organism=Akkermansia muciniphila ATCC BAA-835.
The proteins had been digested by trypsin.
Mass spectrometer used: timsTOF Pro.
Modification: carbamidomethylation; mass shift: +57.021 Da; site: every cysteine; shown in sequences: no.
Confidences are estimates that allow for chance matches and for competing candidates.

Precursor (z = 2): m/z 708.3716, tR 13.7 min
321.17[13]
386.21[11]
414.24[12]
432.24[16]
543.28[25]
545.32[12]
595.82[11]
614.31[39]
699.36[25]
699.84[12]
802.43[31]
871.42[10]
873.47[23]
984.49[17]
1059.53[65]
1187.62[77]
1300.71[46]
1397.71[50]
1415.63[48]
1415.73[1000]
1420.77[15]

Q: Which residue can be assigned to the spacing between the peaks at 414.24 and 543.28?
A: Delta = 129.04; match: glutamate (E) (residue mass 129.04).

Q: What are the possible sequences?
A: DLKGEAGAELIGDK (prob. 99%)

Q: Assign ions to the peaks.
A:
414.24 b4
432.24 y4
543.28 b5
545.32 y5
614.31 b6
699.36 precursor-18^2
802.43 y8
871.42 b9
873.47 y9
984.49 b10
1059.53 y11
1187.62 y12
1300.71 y13
1415.73 precursor

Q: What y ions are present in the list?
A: y4, y5, y8, y9, y11, y12 and y13.

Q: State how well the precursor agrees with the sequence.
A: Referenced to the computed m/z of 708.3725, the error is -1.2 ppm.

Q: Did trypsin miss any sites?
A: Number missed: 1, directly after K3.